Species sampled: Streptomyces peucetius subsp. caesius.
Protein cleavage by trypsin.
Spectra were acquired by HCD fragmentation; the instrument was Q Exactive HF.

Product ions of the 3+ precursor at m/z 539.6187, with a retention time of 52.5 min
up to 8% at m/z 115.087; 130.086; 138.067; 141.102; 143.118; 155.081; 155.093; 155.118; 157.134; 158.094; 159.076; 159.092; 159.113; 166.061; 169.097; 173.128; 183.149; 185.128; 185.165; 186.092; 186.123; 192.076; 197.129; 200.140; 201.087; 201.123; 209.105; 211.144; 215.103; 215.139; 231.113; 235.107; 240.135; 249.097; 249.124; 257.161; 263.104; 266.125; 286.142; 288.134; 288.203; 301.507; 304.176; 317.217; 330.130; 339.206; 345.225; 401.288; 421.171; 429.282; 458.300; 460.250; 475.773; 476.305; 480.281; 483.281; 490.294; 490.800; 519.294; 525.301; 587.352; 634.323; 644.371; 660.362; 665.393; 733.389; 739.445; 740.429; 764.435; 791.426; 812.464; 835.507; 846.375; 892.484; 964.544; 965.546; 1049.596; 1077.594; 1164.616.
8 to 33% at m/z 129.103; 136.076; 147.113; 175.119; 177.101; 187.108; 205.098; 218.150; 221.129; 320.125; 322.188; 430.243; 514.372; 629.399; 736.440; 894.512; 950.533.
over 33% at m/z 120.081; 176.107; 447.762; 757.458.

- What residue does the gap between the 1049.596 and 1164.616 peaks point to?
  The residue matching the gap of 115.020 is aspartate (D), residue mass 115.027.

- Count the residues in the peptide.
  Residue count: 14.

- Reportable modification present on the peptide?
  Yes. Mods: carbamidomethylation on K10.

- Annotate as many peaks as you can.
  147.113 is y1 +K, 218.150 is y2 +A, 317.217 is y3 +V, 159.113 is y3²⁺, 480.281 is y4 +Y, 665.393 is y5 +K[Carbamidomethyl], 736.440 is y6 +A, 835.507 is y7 +V, 950.533 is y8 +D, 475.773 is y8²⁺, 1049.596 is y9 +V, 525.301 is y9²⁺, 1164.616 is y10 +D, 249.124 is b2 +FT, 129.103 is y1-H2O, 130.086 is y1-NH3, 200.140 is y2-H2O, 201.123 is y2-NH3, 231.113 is b2-H2O, 288.134 is b3-H2O, 221.129 is a2, 286.142 is internal DVA, 320.125 is internal GFD, 330.130 is internal DVD, 421.171 is internal TGFD, 519.294 is internal VAK[Carbamidomethyl]Y, 120.081 is imm. F, 136.076 is imm. Y

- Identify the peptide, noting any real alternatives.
  FTGFDVDVAK[Carbamidomethyl]YVAK
Probability: 90%